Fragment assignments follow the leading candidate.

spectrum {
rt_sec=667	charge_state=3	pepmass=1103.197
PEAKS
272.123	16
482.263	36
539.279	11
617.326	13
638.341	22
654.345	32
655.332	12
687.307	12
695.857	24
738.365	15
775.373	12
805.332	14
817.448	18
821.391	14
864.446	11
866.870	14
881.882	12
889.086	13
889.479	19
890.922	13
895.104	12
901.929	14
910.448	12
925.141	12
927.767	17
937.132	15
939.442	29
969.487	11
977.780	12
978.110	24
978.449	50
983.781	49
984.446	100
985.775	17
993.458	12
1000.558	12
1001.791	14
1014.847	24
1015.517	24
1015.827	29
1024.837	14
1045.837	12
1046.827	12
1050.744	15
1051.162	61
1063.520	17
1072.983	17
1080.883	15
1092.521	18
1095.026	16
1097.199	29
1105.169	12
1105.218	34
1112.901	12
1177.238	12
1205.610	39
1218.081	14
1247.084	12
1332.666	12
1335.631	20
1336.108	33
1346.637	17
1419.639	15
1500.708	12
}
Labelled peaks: -
Proposed peptide: unassigned
Neutral mass: 3306.569 Da

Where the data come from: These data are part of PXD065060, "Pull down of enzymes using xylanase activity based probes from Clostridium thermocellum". Biological source: Acetivibrio thermocellus DSM 2360. Conditions of this sample: strain: DSM 2360; material: secretome; medium: MTC medium with cellobiose. The proteins were cleaved with trypsin. Instrument used: timsTOF HT.